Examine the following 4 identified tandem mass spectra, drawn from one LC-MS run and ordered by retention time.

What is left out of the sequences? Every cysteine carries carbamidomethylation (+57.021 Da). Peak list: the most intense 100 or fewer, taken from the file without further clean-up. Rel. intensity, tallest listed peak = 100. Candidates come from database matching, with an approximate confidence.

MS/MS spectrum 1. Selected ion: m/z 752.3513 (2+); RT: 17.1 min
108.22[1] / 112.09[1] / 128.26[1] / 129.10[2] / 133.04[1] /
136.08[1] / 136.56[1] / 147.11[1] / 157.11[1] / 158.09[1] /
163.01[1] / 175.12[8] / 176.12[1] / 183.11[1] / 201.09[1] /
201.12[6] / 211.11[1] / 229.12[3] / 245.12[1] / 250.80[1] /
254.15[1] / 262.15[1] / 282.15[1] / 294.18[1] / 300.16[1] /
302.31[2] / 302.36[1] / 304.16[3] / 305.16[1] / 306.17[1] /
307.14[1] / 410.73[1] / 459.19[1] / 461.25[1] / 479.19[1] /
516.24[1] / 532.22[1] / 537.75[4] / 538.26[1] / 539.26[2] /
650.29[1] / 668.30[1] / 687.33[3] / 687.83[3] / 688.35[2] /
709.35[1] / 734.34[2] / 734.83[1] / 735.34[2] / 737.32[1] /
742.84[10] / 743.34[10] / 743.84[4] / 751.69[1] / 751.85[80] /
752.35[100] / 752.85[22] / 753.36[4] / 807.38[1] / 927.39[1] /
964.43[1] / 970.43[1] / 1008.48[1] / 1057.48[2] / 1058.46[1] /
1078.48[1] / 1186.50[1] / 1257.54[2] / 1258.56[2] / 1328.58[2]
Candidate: EVAESYRENYSR as its M+1 isotope [0.99]
Fragment ions: 752.35 is p^2 iso1, 751.85 is p^2, 752.85 is p^2 iso2, 743.34 is p-NH3^2, 742.84 is p-H2O^2, 175.12 is y1, 201.12 is a2, 537.75 is y8^2, 753.36 is p^2 iso3, 743.84 is p-NH3^2 iso1, 687.33 is y11^2, 229.12 is b2, 687.83 is y11^2 iso1, 1057.48 is y8-NH3, 539.26 is y4, 1257.54 is y10-NH3, 1258.56 is y10-NH3 iso1, 1328.58 is b11, 538.26 is y8^2 iso1, 201.09 is AE internal, 136.08 is imm. Y, 282.15 is b3-H2O, 158.09 is y1-NH3, 668.30 is y5, 1186.50 is y9-NH3, 970.43 is y7-NH3, 245.12 is y2-NH3, 262.15 is y2, 300.16 is b3, 211.11 is b2-H2O, 1078.48 is b9, 807.38 is y6-NH3, 964.43 is b8, 176.12 is y1 iso1, 650.29 is y5-H2O, 112.09 is imm. R-NH3, 157.11 is y1-H2O

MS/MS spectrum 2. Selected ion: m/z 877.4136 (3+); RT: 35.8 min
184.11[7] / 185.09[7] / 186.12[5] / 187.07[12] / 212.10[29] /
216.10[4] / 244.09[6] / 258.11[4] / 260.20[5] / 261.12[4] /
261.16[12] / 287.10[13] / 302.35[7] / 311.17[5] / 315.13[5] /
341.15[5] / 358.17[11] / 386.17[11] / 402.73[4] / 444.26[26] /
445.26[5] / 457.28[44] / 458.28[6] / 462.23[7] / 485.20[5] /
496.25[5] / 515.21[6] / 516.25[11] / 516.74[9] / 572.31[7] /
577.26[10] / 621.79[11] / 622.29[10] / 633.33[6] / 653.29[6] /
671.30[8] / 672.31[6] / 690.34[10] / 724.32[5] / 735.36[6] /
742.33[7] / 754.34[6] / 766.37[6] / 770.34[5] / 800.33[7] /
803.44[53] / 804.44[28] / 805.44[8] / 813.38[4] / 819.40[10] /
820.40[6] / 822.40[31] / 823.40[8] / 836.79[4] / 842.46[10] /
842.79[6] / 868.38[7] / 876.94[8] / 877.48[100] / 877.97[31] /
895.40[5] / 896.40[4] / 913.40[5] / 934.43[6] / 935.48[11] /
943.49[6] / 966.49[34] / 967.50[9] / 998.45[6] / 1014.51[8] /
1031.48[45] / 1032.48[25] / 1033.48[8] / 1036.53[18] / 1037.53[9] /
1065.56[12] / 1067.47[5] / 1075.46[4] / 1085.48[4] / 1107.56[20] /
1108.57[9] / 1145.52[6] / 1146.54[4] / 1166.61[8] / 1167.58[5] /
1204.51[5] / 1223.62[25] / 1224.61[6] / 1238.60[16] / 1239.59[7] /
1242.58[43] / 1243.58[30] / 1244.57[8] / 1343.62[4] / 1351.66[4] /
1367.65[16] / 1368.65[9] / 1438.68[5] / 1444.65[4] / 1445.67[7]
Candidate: GDAGEQLAANASVTTPNPDADNCVLK as its M+2 isotope [0.99]
Fragment ions: 1031.48 is y9, 1242.58 is y11, 1243.58 is y11 iso1, 1032.48 is y9 iso1, 516.25 is y9^2, 386.17 is AGEQ internal, 621.79 is y11^2, 819.40 is y7, 622.29 is y11^2 iso1, 516.74 is y9^2 iso1, 1033.48 is y9 iso2, 671.30 is b7, 742.33 is b8, 1445.67 is y13 iso1, 998.45 is b11, 633.33 is y5, 653.29 is b7-H2O, 1145.52 is y10, 244.09 is b3, 820.40 is y7 iso1, 672.31 is y12^2, 934.43 is y8, 1067.47 is b12-H2O, 724.32 is b8-H2O, 260.20 is y2, 315.13 is GEQ internal, 1444.65 is y13, 1343.62 is y12, 258.11 is AGE internal, 216.10 is a3, 813.38 is b9, 1085.48 is b12

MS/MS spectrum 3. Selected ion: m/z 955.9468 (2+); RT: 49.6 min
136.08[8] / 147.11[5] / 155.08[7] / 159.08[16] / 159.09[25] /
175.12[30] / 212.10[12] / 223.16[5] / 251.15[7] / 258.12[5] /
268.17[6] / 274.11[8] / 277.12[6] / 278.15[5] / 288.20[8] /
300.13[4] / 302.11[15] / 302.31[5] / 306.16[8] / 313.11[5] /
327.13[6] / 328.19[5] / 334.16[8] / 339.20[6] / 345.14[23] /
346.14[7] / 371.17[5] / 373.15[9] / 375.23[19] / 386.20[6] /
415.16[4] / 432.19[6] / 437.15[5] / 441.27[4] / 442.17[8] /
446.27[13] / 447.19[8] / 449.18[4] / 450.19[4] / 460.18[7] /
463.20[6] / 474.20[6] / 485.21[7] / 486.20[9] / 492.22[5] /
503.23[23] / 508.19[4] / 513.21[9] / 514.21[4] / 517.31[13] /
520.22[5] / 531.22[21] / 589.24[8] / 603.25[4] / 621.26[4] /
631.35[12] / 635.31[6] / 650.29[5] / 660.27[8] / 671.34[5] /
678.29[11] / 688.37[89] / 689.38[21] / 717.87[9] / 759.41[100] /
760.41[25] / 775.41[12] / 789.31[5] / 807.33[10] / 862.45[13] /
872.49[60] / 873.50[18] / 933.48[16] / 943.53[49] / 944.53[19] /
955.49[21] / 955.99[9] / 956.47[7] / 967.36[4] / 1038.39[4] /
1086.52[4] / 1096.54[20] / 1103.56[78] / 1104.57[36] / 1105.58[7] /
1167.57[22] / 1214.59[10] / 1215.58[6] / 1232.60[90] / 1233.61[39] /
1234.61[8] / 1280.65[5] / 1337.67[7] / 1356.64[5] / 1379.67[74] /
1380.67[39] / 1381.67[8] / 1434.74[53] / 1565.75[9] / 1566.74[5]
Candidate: ASADWFECALAGNAASIR as its M+1 isotope [0.99]
Fragment ions: 759.41 is y8, 1232.60 is y12, 688.37 is y7, 1103.56 is y11, 1379.67 is y13, 872.49 is y9, 943.53 is y10, 1233.61 is y12 iso1, 1380.67 is y13 iso1, 1104.57 is y11 iso1, 175.12 is y1, 159.09 is imm. W, 760.41 is y8 iso1, 503.23 is a5, 345.14 is b4, 689.38 is y7 iso1, 531.22 is b5, 375.23 is y3, 944.53 is y10 iso1, 873.50 is y9 iso1, 159.08 is b2, 302.11 is DW internal, 446.27 is y4, 517.31 is y5, 631.35 is y6, 212.10 is b3-H2O, 678.29 is b6, 807.33 is b7, 1214.59 is y12-H2O, 513.21 is b5-H2O, 1565.75 is y14, 373.15 is ADW internal, 334.16 is WF internal, 288.20 is y2, 274.11 is SAD internal, 1381.67 is y13 iso2, 306.16 is WF-CO internal, 1234.61 is y12 iso2, 346.14 is b4 iso1, 460.18 is SADW internal, 1105.58 is y11 iso2, 327.13 is b4-H2O, 463.20 is WFE internal, 277.12 is FE internal, 474.20 is ECAL internal, 789.31 is b7-H2O, 437.15 is FEC internal, 650.29 is a6, 520.22 is ADWF internal, 671.34 is y7-NH3, 1038.39 is b9, 967.36 is b8, 514.21 is b5-H2O iso1, 449.18 is DWF internal

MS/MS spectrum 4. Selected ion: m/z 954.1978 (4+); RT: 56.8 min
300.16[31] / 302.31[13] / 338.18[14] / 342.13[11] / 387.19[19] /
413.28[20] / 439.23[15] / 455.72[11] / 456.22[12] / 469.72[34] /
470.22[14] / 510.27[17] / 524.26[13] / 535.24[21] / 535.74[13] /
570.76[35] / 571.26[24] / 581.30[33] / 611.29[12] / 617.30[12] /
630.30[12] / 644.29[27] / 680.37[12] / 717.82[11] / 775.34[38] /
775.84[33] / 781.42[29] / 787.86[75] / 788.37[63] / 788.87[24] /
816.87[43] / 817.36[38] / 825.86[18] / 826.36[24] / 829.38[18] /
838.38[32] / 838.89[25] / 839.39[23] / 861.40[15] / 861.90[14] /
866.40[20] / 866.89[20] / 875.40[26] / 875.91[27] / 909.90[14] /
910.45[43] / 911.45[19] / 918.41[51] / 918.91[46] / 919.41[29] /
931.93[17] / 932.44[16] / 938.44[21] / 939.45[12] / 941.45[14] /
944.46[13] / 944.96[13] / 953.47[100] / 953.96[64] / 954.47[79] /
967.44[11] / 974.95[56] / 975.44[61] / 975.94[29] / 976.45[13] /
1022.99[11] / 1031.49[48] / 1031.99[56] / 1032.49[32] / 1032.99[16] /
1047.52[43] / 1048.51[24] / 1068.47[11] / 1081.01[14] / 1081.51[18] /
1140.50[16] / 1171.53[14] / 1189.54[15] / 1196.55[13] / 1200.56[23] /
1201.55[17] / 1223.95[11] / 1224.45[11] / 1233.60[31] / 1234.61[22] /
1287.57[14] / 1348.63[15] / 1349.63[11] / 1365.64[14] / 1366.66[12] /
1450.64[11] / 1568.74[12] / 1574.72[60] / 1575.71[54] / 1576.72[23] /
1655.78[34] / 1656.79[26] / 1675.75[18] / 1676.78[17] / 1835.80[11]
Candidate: DALSGKNDHMAFFDTVILCTPEDWHETVAAYTR as its M+3 isotope [0.99]
Fragment ions: 787.86 is y13^2, 788.37 is y13^2 iso1, 975.44 is y16^2 iso1, 1574.72 is y13, 974.95 is y16^2, 1031.99 is y17^2 iso1, 1575.71 is y13 iso1, 918.41 is y15^2, 1031.49 is y17^2, 918.91 is y15^2 iso1, 910.45 is y8, 816.87 is b15-H2O^2, 1047.52 is y9, 775.34 is b14^2, 817.36 is b15-NH3^2, 570.76 is b11^2, 469.72 is b9^2, 581.30 is y5, 775.84 is b14^2 iso1, 838.38 is y14^2, 1032.49 is y17^2 iso2, 300.16 is b3, 1233.60 is y10, 781.42 is y7, 975.94 is y16^2 iso2, 919.41 is y15^2 iso2, 644.29 is b12^2, 875.40 is b16^2, 838.89 is y14^2 iso1, 826.36 is b15^2 iso1, 571.26 is b11^2 iso1, 788.87 is y13^2 iso2, 1576.72 is y13 iso2, 839.39 is y14^2 iso2, 1234.61 is y10 iso1, 535.24 is b10^2, 938.44 is b9, 866.40 is b16-H2O^2, 866.89 is b16-NH3^2, 387.19 is b4, 911.45 is y8 iso1, 829.38 is y14-H2O^2, 825.86 is b15^2, 1081.51 is y18^2 iso1, 1675.75 is y14, 931.93 is b17^2, 510.27 is y4, 932.44 is b17^2 iso1, 1140.50 is b11, 1032.99 is y17^2 iso3, 1348.63 is y11, 439.23 is y3, 1081.01 is y18^2, 909.90 is y15-NH3^2, 1287.57 is b12, 470.22 is b9^2 iso1, 976.45 is y16^2 iso3, 535.74 is b10^2 iso1, 524.26 is y9^2, 617.30 is y10^2, 939.45 is b9 iso1, 680.37 is y6, 717.82 is b13^2, 342.13 is PED internal, 1022.99 is y17-NH3^2, 1349.63 is y11 iso1, 1835.80 is y15

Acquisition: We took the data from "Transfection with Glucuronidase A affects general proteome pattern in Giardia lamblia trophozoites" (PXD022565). Organism: Giardia duodenalis assemblage B. Sample details: strain: WBC6; material: trophozoites; genotype: wild type (untransfected); medium: modified TYI-S-33. Proteins were digested with trypsin. These are HCD spectra acquired on Q Exactive HF.